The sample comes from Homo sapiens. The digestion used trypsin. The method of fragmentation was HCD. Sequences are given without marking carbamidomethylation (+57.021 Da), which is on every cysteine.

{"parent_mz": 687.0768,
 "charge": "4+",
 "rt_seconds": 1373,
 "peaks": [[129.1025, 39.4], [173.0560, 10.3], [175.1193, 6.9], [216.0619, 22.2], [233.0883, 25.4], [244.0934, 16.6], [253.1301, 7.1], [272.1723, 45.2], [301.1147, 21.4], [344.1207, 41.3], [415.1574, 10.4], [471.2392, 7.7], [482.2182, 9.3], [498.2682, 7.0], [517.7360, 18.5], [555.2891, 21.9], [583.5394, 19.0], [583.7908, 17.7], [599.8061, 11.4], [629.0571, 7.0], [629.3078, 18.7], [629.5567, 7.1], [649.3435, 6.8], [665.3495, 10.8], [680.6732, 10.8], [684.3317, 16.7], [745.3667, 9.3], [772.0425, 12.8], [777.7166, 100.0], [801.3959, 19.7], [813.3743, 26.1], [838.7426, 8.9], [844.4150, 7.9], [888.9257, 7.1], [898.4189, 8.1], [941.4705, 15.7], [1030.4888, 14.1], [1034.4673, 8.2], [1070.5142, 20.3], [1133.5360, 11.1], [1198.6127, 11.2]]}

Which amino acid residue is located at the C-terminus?
Arginine, i.e. R.

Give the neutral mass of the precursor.
2744.278 Da, i.e. (m/z − 1.00728) × 4.

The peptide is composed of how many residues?
It has 25 residues.

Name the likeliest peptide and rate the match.
[Carbamyl]-GDQAPGHDREAEAAVKEKEEGPEPR
Match probability: 99%
Runners-up: none found

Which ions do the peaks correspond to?
777.72: y21(3+)
272.17: y2
344.12: b3
813.37: y7
216.06: b2
555.29: y5
1070.51: y9
801.40: y22(3+)
684.33: y6
244.09: internal-DQ
941.47: y8
599.81: y10(2+)
1198.61: y10
680.67: y18(3+)
415.16: b4
745.37: y20(3+)
471.24: y8(2+)
498.27: y4
175.12: y1
649.34: y11(2+)

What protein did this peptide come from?
Synaptotagmin-like protein 1 (SYTL1, Q8IYJ3), residues 114 to 138.

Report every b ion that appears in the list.
b2, b3 and b4.